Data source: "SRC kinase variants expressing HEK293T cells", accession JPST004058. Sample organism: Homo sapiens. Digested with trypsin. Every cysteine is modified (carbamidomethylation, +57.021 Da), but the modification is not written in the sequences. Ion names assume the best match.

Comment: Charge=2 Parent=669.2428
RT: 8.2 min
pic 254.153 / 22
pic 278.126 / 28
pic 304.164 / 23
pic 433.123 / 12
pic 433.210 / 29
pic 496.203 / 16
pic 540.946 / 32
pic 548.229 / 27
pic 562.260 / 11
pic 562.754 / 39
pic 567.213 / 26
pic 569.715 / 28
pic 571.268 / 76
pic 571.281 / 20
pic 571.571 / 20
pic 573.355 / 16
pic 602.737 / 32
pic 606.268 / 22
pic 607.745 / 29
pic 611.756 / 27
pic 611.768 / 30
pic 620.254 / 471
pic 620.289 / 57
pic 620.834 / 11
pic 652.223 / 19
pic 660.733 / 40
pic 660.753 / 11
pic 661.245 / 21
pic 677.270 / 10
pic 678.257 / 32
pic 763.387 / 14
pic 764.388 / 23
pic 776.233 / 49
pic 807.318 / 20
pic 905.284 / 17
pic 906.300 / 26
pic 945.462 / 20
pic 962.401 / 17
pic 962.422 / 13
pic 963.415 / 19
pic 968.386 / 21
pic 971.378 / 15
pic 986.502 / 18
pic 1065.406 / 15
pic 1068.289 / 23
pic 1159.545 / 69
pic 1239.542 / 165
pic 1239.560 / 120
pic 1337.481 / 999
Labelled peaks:
| m/z | ion |
|---|---|
| 304.164 | y2 |
| 433.210 | y3 |
| 677.270 | y5 |
| 1068.289 | y8 |
| 776.233 | b6 |
| 905.284 | b7 |
| 678.257 | b6-H3PO4 |
| 807.318 | b7-H3PO4 |
| 1065.406 | b9-H3PO4 |
| 620.254 | prec-H3PO4++ |
| 660.733 | prec-NH3++ |
| 1337.481 | prec |
Top candidate: LRS(+79.97)GS(+79.97)DEEER
Probability correct: 99%
Alternative assignments: none found
PTMs: phosphorylation on S3 and phosphorylation on S5 | Calculated mass: 1336.4698 Da | Precursor error: +1.0 ppm | Matched intensity: 60% | Bonds covered: 5 of 9 | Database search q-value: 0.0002 | Taxon: Homo sapiens | Neutral mass: 1336.471 Da | Stretches of unproven order: L1-R2, S3-S5, E9-R10